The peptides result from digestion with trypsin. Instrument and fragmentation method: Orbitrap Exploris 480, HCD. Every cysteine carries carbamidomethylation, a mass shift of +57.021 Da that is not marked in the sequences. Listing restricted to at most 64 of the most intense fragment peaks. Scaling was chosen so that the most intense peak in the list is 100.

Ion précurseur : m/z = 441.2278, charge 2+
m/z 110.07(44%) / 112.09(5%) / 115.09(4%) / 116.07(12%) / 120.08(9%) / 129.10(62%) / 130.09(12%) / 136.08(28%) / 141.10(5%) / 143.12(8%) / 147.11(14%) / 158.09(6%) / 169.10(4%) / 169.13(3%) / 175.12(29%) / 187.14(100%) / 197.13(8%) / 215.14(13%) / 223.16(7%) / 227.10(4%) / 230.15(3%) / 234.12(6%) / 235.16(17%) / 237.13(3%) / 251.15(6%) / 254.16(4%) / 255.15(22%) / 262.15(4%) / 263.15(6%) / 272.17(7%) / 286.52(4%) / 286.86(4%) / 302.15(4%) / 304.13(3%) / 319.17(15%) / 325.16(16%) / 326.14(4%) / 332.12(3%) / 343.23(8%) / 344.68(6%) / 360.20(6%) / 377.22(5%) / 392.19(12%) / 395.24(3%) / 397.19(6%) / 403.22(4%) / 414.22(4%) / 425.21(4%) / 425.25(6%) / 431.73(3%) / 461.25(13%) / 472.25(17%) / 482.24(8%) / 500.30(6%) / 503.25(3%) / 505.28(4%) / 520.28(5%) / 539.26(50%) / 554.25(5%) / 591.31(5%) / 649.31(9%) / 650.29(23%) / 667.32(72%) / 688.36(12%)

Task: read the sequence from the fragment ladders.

Precursor record: m/z 441.2278 | charge 2+ | neutral mass 880.441 Da.

Take water plus a proton (19.018) as the start and read the y series from the C-terminus:
y1 175.12: +156.10 = R
y2 262.15: +87.03 = S
y3 319.17: +57.02 = G
y4 482.24: +163.07 = Y
y5 539.26: +57.02 = G
y6 667.32: +128.06 = Q
Beyond the last y ion, up to the whole peptide (MH+): 214.13 = a gap that fits L/I + T (order open)

Combined: [214.13]QGYGSR. These steps give only the mass of each gap.

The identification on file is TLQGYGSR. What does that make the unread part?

Gap 214.13 -> TL (214.132)
Its calculated mass is 880.440 Da, and the precursor gives 880.441.

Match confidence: very strong
Identified fragments: [(175.12, "y1"), (262.15, "y2"), (319.17, "y3"), (482.24, "y4"), (539.26, "y5"), (667.32, "y6"), (215.14, "b2"), (158.09, "y1-NH3"), (302.15, "y3-NH3"), (649.31, "y6-H2O"), (650.29, "y6-NH3"), (325.16, "y6-H2O²⁺"), (197.13, "b2-H2O"), (187.14, "a2"), (112.09, "imm R-NH3"), (136.08, "imm Y")]